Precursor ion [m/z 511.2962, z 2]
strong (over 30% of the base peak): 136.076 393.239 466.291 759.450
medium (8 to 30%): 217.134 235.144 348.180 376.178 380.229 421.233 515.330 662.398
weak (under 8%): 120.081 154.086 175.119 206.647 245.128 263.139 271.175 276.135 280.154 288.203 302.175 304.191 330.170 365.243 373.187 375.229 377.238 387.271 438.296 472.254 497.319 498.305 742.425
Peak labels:
mz,ion
120.08,imm(F)
136.08,imm(Y)
175.12,y1
235.14,a2
245.13,b2-H2O
263.14,b2
271.18,y2-NH3
276.14,int. FQ
288.20,y2
373.19,int. PFQ
380.23,y6 2+
387.27,y3
472.25,int. PFQV
497.32,y4-H2O
498.31,y4-NH3
515.33,y4
662.40,y5
742.43,y6-NH3
759.45,y6
Candidate: VYPFQVLR
Certainty: 0.99
Molecular formula: C50H76N12O11
Calculated mass: 1020.5757 Da
Precursor mass error: +2.1 ppm
Intensity explained: 47%
Bond coverage: 6 of 7
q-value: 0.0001
Protein: Large ribosomal subunit protein uL16 (rpl10e, Q9UWP5)
Protein positions: 88-95
Organism: Pyrococcus furiosus
Measured neutral mass: 1020.578 Da

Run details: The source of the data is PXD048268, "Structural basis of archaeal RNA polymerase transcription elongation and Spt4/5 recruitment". Source species: Pyrococcus furiosus. Sample conditions: material: His-tag affinity eluate from cell lysate; genotype: His-tagged rpoD (RNA polymerase subunit D); treatment: pulldown bait: His-tagged RNA polymerase; time: 12 hours growth; medium: half-strength SME with yeast extract, peptone, pyruvate; setting: 95 °C, anaerobic. For digestion, trypsin was used. Note that the instrument was Q Exactive HF.